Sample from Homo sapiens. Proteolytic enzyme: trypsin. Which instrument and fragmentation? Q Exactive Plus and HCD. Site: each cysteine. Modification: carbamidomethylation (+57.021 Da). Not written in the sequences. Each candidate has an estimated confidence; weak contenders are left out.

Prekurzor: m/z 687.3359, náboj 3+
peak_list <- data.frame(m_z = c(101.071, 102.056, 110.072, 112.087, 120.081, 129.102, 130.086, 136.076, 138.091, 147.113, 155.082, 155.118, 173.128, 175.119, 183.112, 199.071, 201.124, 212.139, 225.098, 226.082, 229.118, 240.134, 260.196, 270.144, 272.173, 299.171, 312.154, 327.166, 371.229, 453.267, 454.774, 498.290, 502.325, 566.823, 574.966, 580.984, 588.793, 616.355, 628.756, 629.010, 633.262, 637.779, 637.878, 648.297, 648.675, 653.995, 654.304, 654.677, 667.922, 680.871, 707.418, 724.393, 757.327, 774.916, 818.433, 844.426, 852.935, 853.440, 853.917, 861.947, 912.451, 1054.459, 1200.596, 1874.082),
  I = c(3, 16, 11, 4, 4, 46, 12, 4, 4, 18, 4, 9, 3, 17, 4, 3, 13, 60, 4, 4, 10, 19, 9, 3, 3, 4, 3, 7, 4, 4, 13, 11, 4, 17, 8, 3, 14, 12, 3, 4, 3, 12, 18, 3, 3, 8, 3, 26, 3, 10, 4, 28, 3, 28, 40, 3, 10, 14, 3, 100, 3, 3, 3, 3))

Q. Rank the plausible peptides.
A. GS[Phospho]ISSTSEVHSPPNVGLRR
Certainty: 90%
Other possibilities: GSIS[Phospho]STSEVHSPPNVGLRR (5%)
Localization is not certain.

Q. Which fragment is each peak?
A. y1 at 175.119, y8++ at 454.774, y9++ at 498.290, y10++ at 566.823, y11++ at 616.355, y12++ at 680.871, y13++ at 724.393, y14++ at 774.916, y15++ at 818.433, y16++ at 861.947, y16+++ at 574.966, y16-H2O++ at 852.935, y16-NH3++ at 853.440, b3-H3PO4 at 240.134, b4-H3PO4 at 327.166, parent-H3PO4+++ at 654.677, internal-IS-CO at 173.128, internal-IS-H2O at 183.112, internal-IS at 201.124, internal-HS at 225.098, internal-EV at 229.118, immonium E at 102.056, immonium H at 110.072, immonium R-NH3 at 112.087